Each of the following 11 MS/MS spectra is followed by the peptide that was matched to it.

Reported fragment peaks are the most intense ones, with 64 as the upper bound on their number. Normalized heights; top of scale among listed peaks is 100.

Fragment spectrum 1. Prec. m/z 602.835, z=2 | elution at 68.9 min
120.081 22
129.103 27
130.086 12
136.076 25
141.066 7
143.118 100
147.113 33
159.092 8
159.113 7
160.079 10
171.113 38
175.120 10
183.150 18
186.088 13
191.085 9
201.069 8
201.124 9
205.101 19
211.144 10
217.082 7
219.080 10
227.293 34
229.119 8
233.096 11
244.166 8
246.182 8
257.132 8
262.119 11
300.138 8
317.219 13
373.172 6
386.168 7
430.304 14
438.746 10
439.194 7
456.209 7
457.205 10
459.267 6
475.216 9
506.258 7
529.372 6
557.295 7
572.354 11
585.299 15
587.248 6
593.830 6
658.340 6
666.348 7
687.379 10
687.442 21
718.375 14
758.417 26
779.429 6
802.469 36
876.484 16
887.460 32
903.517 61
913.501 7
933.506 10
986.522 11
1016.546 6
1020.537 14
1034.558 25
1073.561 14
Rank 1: GIMTDGTVIAVK (99%)
Calculated mass: 1203.6533 Da | Intensity explained: 42% | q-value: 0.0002 | Order taken from the database: G1-I2, G6-T7
Peak annotations: 129.103 -> y(1)-H2O; 130.086 -> y(1)-NH3; 143.118 -> a(2); 147.113 -> y(1); 171.113 -> b(2); 246.182 -> y(2); 317.219 -> y(3); 373.172 -> int(DGTV); 430.304 -> y(4); 529.372 -> y(5); 593.830 -> precursor-H2O++; 687.442 -> y(7); 802.469 -> y(8); 903.517 -> y(9); 1016.546 -> y(10)-H2O; 1034.558 -> y(10)

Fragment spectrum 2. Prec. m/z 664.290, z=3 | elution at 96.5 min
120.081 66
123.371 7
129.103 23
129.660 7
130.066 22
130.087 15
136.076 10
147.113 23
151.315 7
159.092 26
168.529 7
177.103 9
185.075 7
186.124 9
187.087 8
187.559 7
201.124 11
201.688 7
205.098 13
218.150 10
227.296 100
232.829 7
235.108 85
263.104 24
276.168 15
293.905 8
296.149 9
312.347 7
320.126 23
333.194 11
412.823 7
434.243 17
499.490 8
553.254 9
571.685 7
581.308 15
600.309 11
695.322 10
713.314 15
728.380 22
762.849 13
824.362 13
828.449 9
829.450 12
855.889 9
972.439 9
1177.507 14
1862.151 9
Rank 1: DFGFVTFDTHEAAVSC[+45.9877]AK (90%)
Calculated mass: 1989.8601 Da | Intensity explained: 49% | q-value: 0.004 | Order taken from the database: D1-F2, T6-F7, D8-H10, V14-C16
Peak annotations: 120.081 -> imm(F); 129.103 -> y(1)-H2O; 130.087 -> y(1)-NH3; 147.113 -> y(1); 177.103 -> int(FG-CO); 201.124 -> y(2)-NH3; 205.098 -> int(FG); 218.150 -> y(2); 235.108 -> a(2); 263.104 -> b(2); 320.126 -> b(3); 553.254 -> y(5); 695.322 -> y(7); 713.314 -> y(13)++; 762.849 -> y(14)++; 824.362 -> y(8); 855.889 -> y(16)-H2O++; 1177.507 -> y(11)

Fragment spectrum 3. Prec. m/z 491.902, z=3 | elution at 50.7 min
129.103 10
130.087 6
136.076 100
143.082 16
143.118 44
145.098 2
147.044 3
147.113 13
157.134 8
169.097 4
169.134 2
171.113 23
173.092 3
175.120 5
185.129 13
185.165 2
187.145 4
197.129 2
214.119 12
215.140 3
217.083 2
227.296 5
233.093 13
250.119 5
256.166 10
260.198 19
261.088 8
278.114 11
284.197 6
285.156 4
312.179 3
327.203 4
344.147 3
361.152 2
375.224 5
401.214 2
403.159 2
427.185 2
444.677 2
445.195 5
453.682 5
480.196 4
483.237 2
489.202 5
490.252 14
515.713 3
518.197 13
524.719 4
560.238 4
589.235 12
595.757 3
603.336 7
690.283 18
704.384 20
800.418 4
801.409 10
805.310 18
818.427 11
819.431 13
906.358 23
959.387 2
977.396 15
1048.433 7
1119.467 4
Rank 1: AVLAAAATDTAGC[+45.9877]HR (99%)
Calculated mass: 1472.6864 Da | Intensity explained: 42% | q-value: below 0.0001 | Order taken from the database: A1-V2, G12-C13
Peak annotations: 143.118 -> a(2); 171.113 -> b(2); 175.120 -> y(1); 214.119 -> int(AAA); 256.166 -> int(LAA); 284.197 -> b(3); 285.156 -> int(AAAA); 312.179 -> y(2); 327.203 -> int(LAAA); 403.159 -> y(7)++; 444.677 -> y(8)-H2O++; 453.682 -> y(8)++; 480.196 -> y(9)-H2O++; 489.202 -> y(9)++; 515.713 -> y(10)-H2O++; 518.197 -> y(4); 524.719 -> y(10)++; 560.238 -> y(11)++; 589.235 -> y(5); 595.757 -> y(12)++; 690.283 -> y(6); 805.310 -> y(7); 906.358 -> y(8); 959.387 -> y(9)-H2O; 977.396 -> y(9); 1048.433 -> y(10); 1119.467 -> y(11)

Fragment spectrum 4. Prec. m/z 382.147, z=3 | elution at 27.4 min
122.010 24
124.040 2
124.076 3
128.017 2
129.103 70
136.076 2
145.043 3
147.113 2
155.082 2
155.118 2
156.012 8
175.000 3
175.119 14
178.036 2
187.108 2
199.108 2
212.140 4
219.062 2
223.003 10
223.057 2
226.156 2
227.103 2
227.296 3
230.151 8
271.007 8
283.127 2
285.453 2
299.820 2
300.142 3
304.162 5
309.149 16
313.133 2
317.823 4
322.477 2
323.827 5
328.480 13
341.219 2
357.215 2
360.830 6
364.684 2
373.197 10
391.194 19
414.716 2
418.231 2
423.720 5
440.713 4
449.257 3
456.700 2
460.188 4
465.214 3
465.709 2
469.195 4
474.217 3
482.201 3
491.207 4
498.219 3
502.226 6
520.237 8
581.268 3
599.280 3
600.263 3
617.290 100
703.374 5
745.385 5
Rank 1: C[+45.9877]C[+45.9877]TKPESER (99%)
Calculated mass: 1143.4181 Da | Intensity explained: 56% | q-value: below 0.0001 | Source protein: Albumin (ALB, P02769) | Order taken from the database: none
Peak annotations: 122.010 -> a(1); 175.119 -> y(1); 199.108 -> int(PE-CO); 212.140 -> int(TK-H2O); 226.156 -> int(KP); 227.103 -> int(PE); 230.151 -> int(TK); 271.007 -> a(2); 300.142 -> y(5)-H2O++; 304.162 -> y(2); 309.149 -> y(5)++; 364.684 -> y(6)-NH3++; 373.197 -> y(6)++; 391.194 -> y(3); 414.716 -> y(7)-H2O++; 423.720 -> y(7)++; 498.219 -> y(8)++; 502.226 -> y(4)-H2O; 520.237 -> y(4); 599.280 -> y(5)-H2O; 600.263 -> y(5)-NH3; 617.290 -> y(5); 745.385 -> y(6)

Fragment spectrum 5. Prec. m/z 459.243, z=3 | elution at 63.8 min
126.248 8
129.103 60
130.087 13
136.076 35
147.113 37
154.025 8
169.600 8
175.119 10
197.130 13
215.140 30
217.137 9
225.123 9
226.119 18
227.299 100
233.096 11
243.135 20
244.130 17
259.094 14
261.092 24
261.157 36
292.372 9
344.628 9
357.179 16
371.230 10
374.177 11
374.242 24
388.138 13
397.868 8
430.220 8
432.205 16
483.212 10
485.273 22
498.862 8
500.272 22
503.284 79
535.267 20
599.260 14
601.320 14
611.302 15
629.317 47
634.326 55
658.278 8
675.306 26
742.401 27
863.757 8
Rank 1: KLEEELMELNK (99%)
Calculated mass: 1374.7065 Da | Intensity explained: 65% | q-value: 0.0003 | Order taken from the database: K1-E3
Peak annotations: 129.103 -> y(1)-H2O; 130.087 -> y(1)-NH3; 147.113 -> y(1); 215.140 -> int(LE-CO); 225.123 -> int(LE-H2O); 233.096 -> int(ME-CO); 243.135 -> int(LE); 244.130 -> y(2)-NH3; 259.094 -> int(EE); 261.092 -> int(ME); 261.157 -> y(2); 357.179 -> int(ELN); 371.230 -> b(3); 374.177 -> int(ELM); 374.242 -> y(3); 388.138 -> int(EEE); 430.220 -> y(7)-NH3++; 485.273 -> y(4)-H2O; 500.272 -> b(4); 503.284 -> y(4); 601.320 -> a(5); 611.302 -> b(5)-H2O; 629.317 -> b(5); 634.326 -> y(5); 742.401 -> b(6)

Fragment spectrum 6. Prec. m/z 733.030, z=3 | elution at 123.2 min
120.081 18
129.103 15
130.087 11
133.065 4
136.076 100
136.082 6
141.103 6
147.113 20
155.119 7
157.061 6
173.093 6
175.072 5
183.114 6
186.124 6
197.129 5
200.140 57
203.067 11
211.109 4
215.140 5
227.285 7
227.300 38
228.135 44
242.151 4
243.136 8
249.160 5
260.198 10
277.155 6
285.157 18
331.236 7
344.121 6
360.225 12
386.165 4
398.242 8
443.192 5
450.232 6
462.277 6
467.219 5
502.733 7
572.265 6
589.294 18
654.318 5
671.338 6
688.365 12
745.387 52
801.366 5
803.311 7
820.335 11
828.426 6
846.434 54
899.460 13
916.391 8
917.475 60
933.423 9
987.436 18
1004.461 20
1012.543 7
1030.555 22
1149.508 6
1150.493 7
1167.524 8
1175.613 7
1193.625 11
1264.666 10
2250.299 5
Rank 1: NLGLSDAC[+45.9877]LAYLATGVNDNVK (90%)
Calculated mass: 2196.0555 Da | Intensity explained: 81% | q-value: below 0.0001 | Order taken from the database: N1-L2, S5-A7, N17-D18, N19-V20
Peak annotations: 129.103 -> y(1)-H2O; 130.087 -> y(1)-NH3; 136.076 -> imm(Y); 147.113 -> y(1); 173.093 -> int(AT); 175.072 -> int(SD-CO); 200.140 -> a(2); 203.067 -> int(SD); 211.109 -> b(2)-NH3; 228.135 -> b(2); 249.160 -> int(YL-CO); 277.155 -> int(YL); 285.157 -> b(3); 344.121 -> int(NDN); 360.225 -> y(3); 386.165 -> int(GVND); 398.242 -> b(4); 443.192 -> int(VNDN); 450.232 -> y(9)-H2O++; 572.265 -> y(5)-NH3; 589.294 -> y(5); 654.318 -> b(7)-NH3; 671.338 -> b(7); 688.365 -> y(6); 745.387 -> y(7); 803.311 -> b(8)-NH3; 820.335 -> b(8); 828.426 -> y(8)-H2O; 846.434 -> y(8); 899.460 -> y(9)-H2O; 916.391 -> b(9)-NH3; 917.475 -> y(9); 933.423 -> b(9); 987.436 -> b(10)-NH3; 1004.461 -> b(10); 1012.543 -> y(10)-H2O; 1030.555 -> y(10); 1149.508 -> b(11)-H2O; 1150.493 -> b(11)-NH3; 1167.524 -> b(11); 1175.613 -> y(11)-H2O; 1193.625 -> y(11); 1264.666 -> y(12)

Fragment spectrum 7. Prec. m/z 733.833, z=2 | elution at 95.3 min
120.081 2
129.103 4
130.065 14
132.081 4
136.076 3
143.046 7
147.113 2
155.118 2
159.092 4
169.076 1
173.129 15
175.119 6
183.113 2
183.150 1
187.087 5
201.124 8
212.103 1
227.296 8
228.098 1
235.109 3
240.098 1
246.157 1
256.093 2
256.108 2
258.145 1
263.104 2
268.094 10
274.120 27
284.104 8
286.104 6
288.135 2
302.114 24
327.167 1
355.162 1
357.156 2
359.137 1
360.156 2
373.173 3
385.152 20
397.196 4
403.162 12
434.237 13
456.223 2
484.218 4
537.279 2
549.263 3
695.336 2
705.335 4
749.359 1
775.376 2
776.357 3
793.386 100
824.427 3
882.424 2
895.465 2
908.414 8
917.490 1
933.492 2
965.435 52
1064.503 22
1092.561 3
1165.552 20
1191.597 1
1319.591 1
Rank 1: DWTVGDPFDSTAR (99%)
Calculated mass: 1465.6474 Da | Intensity explained: 78% | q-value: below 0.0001 | Order taken from the database: D1-W2, P7-F8, S10-T11
Peak annotations: 120.081 -> imm(F); 159.092 -> imm(W); 173.129 -> int(TV-CO); 175.119 -> y(1); 183.113 -> int(TV-H2O); 201.124 -> int(TV); 235.109 -> int(FD-CO); 246.157 -> y(2); 258.145 -> int(TVG); 263.104 -> int(FD); 274.120 -> a(2); 284.104 -> b(2)-H2O; 288.135 -> int(WT); 302.114 -> b(2); 360.156 -> int(DPF); 373.173 -> int(TVGD); 385.152 -> b(3)-H2O; 397.196 -> y(7)++; 403.162 -> b(3); 434.237 -> y(4); 484.218 -> b(4)-H2O; 549.263 -> y(5); 775.376 -> y(7)-H2O; 776.357 -> y(7)-NH3; 793.386 -> y(7); 908.414 -> y(8); 965.435 -> y(9); 1064.503 -> y(10); 1165.552 -> y(11)

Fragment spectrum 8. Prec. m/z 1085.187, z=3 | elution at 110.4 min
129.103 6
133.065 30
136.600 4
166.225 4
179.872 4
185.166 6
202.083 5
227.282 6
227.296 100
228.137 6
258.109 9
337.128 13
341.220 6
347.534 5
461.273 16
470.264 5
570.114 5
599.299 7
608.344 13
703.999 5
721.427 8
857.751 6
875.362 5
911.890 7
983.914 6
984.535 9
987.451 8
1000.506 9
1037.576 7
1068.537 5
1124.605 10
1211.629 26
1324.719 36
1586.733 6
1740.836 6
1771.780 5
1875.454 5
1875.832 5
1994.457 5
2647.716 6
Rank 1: IVQEESWDVEDGSQNNVLSSSTQLFSNIK (90%)
Calculated mass: 3252.5422 Da | Intensity explained: 35% | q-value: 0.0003 | Order taken from the database: I1-Q3, S6-D8, V9-V17, S21-Q23, S26-K29
Peak annotations: 129.103 -> y(1)-H2O; 185.166 -> a(2); 341.220 -> b(3); 461.273 -> y(4); 470.264 -> b(4); 599.299 -> b(5); 608.344 -> y(5); 721.427 -> y(6); 987.451 -> b(8); 1037.576 -> y(9); 1124.605 -> y(10); 1211.629 -> y(11); 1324.719 -> y(12)

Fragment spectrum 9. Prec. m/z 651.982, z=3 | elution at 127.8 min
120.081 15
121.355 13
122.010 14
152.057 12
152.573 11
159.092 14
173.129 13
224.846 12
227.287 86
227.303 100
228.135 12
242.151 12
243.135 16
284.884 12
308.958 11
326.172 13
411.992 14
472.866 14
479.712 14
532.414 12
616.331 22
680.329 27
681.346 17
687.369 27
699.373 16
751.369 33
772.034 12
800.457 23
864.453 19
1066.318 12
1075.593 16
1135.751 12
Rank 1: ETLQNLC[+45.9877]LELATM[+15.9949]GDLK (90%)
Calculated mass: 1952.9257 Da | Intensity explained: 30% | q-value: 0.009 | Order taken from the database: E1-L6, C7-E9, T12-K17
Peak annotations: 326.172 -> b(3)-H2O; 616.331 -> y(6)-CH4SO; 680.329 -> y(6); 681.346 -> b(6)-H2O; 687.369 -> y(7)-CH4SO; 699.373 -> b(6); 751.369 -> y(7); 800.457 -> y(8)-CH4SO; 864.453 -> y(8)

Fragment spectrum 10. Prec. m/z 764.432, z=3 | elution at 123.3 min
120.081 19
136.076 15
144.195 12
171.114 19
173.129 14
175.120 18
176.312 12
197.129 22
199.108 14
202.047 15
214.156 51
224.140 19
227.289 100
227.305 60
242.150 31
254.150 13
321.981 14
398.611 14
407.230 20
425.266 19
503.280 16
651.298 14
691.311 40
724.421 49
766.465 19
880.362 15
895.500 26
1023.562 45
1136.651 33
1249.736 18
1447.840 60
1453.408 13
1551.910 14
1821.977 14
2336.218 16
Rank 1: QLISMASLPTLLQEEVLHLR (90%)
Calculated mass: 2290.2719 Da | Intensity explained: 49% | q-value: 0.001 | Order taken from the database: Q1-L2, I3-L8, P9-T10, E15-L17, H18-L19
Peak annotations: 171.114 -> int(PT-CO); 175.120 -> y(1); 199.108 -> int(PT); 214.156 -> a(2); 224.140 -> b(2)-H2O; 242.150 -> b(2); 425.266 -> y(3); 503.280 -> y(8)-H2O++; 724.421 -> y(12)++; 766.465 -> y(6); 895.500 -> y(7); 1023.562 -> y(8); 1136.651 -> y(9); 1249.736 -> y(10); 1447.840 -> y(12)

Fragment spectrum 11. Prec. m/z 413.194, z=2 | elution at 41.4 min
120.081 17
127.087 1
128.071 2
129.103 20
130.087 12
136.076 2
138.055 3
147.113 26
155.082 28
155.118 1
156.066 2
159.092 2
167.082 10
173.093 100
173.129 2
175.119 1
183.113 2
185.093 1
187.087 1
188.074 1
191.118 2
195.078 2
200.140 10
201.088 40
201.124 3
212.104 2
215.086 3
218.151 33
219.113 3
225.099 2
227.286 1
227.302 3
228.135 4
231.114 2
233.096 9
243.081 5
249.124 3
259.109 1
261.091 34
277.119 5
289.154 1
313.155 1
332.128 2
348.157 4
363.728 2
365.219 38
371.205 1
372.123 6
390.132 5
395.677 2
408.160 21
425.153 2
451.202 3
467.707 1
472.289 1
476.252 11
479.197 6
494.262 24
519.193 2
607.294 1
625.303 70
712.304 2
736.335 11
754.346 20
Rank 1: AEMEFAK (99%)
Calculated mass: 824.3738 Da | Intensity explained: 85% | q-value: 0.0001 | Order taken from the database: none
Peak annotations: 120.081 -> imm(F); 129.103 -> y(1)-H2O; 130.087 -> y(1)-NH3; 147.113 -> y(1); 173.093 -> a(2); 191.118 -> int(FA-CO); 200.140 -> y(2)-H2O; 201.088 -> b(2); 201.124 -> y(2)-NH3; 218.151 -> y(2); 219.113 -> int(FA); 233.096 -> int(EM-CO); 243.081 -> int(EM-H2O); 249.124 -> int(EF-CO); 259.109 -> int(EF-H2O); 261.091 -> int(EM); 277.119 -> int(EF); 313.155 -> y(5)++; 332.128 -> b(3); 348.157 -> int(EFA); 365.219 -> y(3); 372.123 -> int(EME-H2O); 390.132 -> int(EME); 408.160 -> int(MEF); 476.252 -> y(4)-H2O; 479.197 -> int(MEFA); 494.262 -> y(4); 607.294 -> y(5)-H2O; 625.303 -> y(5); 736.335 -> y(6)-H2O; 754.346 -> y(6)

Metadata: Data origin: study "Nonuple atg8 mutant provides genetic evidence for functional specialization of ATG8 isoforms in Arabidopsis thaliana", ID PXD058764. The sample comes from Arabidopsis thaliana. The study tests whether the nine ATG8 isoforms of Arabidopsis thaliana have specialised functions, using a nonuple atg8 mutant complemented with single isoforms. Proximity labelling proteomics (TurboID fused to ATG8A or ATG8H, with TurboID alone as control) in seedlings under nitrogen starvation or control medium identifies isoform-specific interactors. Sample conditions: strain: Col-0; material: seedlings, 7-day-old; extract: streptavidin pull-down of biotinylated proteins, on-bead trypsin digest. Proteins were subjected to digestion with trypsin. Recorded with HCD fragmentation (instrument: Orbitrap Exploris 480).